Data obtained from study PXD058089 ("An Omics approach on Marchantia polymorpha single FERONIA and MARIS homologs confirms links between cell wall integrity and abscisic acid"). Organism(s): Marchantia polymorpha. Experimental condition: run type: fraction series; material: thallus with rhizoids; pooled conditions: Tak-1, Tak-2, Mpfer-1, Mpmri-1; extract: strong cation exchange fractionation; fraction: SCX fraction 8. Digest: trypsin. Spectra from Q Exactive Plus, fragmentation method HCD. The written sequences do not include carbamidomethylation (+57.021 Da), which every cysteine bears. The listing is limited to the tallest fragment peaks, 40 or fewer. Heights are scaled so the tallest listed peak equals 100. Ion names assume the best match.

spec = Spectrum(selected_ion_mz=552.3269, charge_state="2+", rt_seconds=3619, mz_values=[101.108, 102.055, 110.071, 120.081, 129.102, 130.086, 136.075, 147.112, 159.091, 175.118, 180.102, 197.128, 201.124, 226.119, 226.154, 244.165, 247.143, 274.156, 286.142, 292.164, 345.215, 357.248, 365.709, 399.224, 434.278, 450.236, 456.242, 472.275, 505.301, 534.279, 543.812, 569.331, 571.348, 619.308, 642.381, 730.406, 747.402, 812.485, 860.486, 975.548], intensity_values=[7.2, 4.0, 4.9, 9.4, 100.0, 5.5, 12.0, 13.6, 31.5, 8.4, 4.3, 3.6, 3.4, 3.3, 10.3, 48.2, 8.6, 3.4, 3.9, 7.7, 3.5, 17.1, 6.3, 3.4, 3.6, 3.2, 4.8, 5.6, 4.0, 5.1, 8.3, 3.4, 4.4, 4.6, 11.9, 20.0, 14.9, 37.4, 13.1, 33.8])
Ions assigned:
147.112: y1 +K
244.165: y2 +P
357.248: y3 +L
472.275: y4 +D
571.348: y5 +V
642.381: y6 +A
812.485: y8 +GI
975.548: y9 +Y
292.164: b2 +KY
747.402: b7
860.486: b8 +L
129.102: y1-H2O
130.086: y1-NH3
226.154: y2-H2O
274.156: b2-H2O
101.108: a1
543.812: p-NH3²⁺
286.142: int AVD
399.224: int IAVD
136.075: imm(Y)
Top candidate: KYGIAVDLPK
Estimated probability: 99%
Modified residues: none | Elemental formula: C52H86N12O14 | Monoisotopic mass: 1102.6386 Da | Mass error: +0.5 ppm | Intensity explained: 72% | Bond coverage: 8 of 9 | Observed mass: 1102.639 Da